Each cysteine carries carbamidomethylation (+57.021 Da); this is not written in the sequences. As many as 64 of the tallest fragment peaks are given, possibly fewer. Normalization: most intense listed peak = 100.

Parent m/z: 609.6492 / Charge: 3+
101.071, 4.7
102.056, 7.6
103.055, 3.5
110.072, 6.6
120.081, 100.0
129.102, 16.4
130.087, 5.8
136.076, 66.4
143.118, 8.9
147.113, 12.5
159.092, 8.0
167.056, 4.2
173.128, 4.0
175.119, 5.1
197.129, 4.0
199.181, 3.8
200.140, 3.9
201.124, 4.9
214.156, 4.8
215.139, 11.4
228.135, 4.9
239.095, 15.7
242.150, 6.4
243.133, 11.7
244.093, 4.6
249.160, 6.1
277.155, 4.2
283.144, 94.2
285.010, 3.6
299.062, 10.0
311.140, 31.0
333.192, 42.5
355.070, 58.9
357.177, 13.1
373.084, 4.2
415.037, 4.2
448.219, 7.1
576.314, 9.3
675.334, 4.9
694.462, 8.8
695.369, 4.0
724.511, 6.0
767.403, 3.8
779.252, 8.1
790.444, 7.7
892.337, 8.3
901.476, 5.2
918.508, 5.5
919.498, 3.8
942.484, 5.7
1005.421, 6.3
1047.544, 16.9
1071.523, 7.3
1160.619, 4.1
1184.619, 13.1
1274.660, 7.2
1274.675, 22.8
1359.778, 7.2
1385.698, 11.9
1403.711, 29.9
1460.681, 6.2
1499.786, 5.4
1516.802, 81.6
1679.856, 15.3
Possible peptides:
- FYLENLEQTIKDWK | very strong
Elemental formula: C86H127N19O25
Calculated monoisotopic mass: 1825.9251 Da
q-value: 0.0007
Protein match: Nucleolar complex protein 3 homolog (NOC3L, A0A8V0Z576)
Position in protein: 305-318
Organism: Gallus gallus
Observed mass: 1825.926 Da
Order taken from the database: T9-I10
Peak assignments: 101.071 = immonium Q, 102.056 = immonium E, 120.081 = immonium F, 129.102 = y1-H2O, 130.087 = y1-NH3, 136.076 = immonium Y, 147.113 = y1, 159.092 = immonium W, 197.129 = int. TI-H2O, 200.140 = int. NL-CO, 215.139 = int. TI, 228.135 = int. NL, 243.133 = int. LE, 244.093 = int. EN, 249.160 = int. YL-CO, 277.155 = int. YL, 283.144 = a2, 311.140 = b2, 333.192 = y2, 357.177 = int. LEN, 448.219 = y3, 576.314 = y4, 790.444 = y6, 901.476 = y7-NH3, 918.508 = y7, 1047.544 = y8, 1160.619 = y9, 1274.675 = y10, 1385.698 = y11-H2O, 1403.711 = y11, 1499.786 = y12-NH3, 1516.802 = y12, 1679.856 = y13

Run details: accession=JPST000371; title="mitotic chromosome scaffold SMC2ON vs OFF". Biological source: Gallus gallus. Sample conditions: material: mitotic chromosome scaffold; silac mix: SMC2 on versus SMC2 off. Protease: trypsin. Acquisition instrument: LTQ Orbitrap Velos.